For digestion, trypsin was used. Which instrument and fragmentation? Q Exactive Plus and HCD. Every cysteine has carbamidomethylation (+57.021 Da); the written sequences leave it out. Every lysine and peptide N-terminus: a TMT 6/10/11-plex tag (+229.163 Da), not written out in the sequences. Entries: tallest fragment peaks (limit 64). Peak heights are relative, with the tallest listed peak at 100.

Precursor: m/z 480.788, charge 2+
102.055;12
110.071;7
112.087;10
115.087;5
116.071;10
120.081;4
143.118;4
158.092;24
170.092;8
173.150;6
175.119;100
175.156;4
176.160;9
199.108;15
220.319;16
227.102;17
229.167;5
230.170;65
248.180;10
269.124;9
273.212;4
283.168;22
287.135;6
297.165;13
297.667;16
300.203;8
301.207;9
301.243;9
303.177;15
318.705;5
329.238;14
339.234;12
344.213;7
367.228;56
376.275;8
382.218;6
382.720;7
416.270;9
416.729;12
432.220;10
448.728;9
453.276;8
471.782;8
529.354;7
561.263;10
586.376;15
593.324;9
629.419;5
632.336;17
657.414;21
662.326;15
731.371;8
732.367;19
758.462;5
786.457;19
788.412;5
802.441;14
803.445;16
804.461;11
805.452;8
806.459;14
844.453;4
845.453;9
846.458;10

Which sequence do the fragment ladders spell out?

The neutral mass calculated from the precursor m/z 480.788 and charge 2+ is 959.561 Da.

y-ion series, C-terminus onward, starting at 19.018 (water plus a proton):
y1 175.119: +156.101 = R
y? 432.220: +257.101 = a gap that could be A + W, or C(+57.02) + P, or E + Q
y? 632.336: +200.116 = a gap that could be L/I + S, or T + V
The last y ion falls 328.23 short of MH+, which corresponds to V with the terminal +229.16

The b-ion series, read from the N-terminus, with a start of 1.007 (one proton):
b1 329.238: +328.231 = V with the terminal +229.16
b2 416.270: +87.032 = S
b3 529.354: +113.084 = L/I
b4 586.376: +57.022 = G
b5 657.414: +71.038 = A
b6 786.457: +129.043 = E
The gap from the last b ion to the whole peptide (MH+, less water) is 156.10, which corresponds to R

The spectrum is assigned to VSIGAER, calculated mass 959.560 Da. Note that the steps do not separate L from I.

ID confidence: high, 98%
Explained peaks:
102.06,immonium E
112.09,immonium R-NH3
158.09,y1-NH3
175.12,y1
230.17,cleaved tag
287.14,y2-NH3
301.24,a1
329.24,b1
416.27,b2
432.22,y4
471.78,parent-H2O²⁺
529.35,b3
586.38,b4
629.42,a5
632.34,y6
657.41,b5
758.46,a6
786.46,b6
Likely interfering peptide: HPELGLEEQR [z=3] - y2 303.18, y4 561.26, b3 593.32, y6 731.37, y7 844.45